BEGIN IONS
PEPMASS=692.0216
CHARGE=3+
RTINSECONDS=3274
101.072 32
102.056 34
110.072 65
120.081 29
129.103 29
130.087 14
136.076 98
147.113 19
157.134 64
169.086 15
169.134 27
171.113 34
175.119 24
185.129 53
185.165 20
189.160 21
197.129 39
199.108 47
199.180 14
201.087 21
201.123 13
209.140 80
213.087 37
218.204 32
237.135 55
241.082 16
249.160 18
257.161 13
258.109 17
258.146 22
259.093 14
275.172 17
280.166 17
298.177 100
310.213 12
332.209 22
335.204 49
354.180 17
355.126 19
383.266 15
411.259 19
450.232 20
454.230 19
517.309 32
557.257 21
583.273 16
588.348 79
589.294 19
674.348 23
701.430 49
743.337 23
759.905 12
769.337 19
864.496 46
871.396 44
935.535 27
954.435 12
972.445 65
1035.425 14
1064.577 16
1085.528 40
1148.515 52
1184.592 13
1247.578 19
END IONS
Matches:
1. LAEENPDLQEAYIAK[GG]QK | confident
PTMs: a diglycine remnant of ubiquitin on K15
Formula: C90H144N24O32
Monoisotopic mass: 2073.0378 Da
Mass error: +2.5 ppm
Matched intensity: 36%
Bonds covered: 11 of 16
Protein match: Ganglioside-induced differentiation-associated protein 1 (GDAP1, Q8TB36)
Protein positions: 174-190
Observed mass: 2073.043 Da
Interpreted peaks:
ion	m/z
Imm-Q	101.072
Imm-E	102.056
y_1-H2O	129.103
y_1-NH3	130.087
Imm-Y	136.076
y_1	147.113
a_2	157.134
b_2	185.129
y_2-H2O	257.161
y_2-NH3	258.146
y_2	275.172
internal PDLQ	454.230
y_3	517.309
b_5	557.257
internal PDLQE	583.273
y_4	588.348
y_5	701.430
b_7	769.337
y_6	864.496
y_7	935.535
y_8	1064.577

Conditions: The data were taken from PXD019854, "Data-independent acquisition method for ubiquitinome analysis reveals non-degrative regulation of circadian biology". The material is from Homo sapiens. The sample: strain: U2OS; material: cells; treatment: MG132 (proteasome inhibitor); dose: 10 µM; time: 4 h; medium: DMEM with 10% fetal bovine serum; extract: diGly (K-ε-GG) antibody enrichment; fraction: pool P1. Proteolysis was carried out with trypsin. Acquisition: HCD on Q Exactive.